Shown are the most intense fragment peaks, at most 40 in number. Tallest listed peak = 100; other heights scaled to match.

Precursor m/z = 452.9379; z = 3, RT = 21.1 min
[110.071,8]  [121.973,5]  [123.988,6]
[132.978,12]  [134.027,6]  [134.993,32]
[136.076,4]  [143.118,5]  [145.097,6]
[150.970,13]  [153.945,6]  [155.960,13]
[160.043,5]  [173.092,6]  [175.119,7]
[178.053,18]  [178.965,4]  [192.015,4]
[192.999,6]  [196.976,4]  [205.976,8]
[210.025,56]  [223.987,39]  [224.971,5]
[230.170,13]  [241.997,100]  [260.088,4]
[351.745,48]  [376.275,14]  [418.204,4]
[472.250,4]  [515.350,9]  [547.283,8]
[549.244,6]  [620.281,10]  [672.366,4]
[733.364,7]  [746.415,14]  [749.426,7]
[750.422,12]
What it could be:
1) (tmt)-VGGHVTSNK(tmt) 60%
Measured neutral mass: 1355.792 Da
Matched peaks:
  376.28 y1
  110.07 Imm-H
  230.17 cleaved tag

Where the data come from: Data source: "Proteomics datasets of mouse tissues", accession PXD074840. In terms of species, the sample is from Mus musculus. The sample: strain: C57BL/6N; sex: male and female mixed in TMT set. The protein sample was treated with trypsin for digestion. Spectra were recorded on Orbitrap Exploris 240 using HCD fragmentation.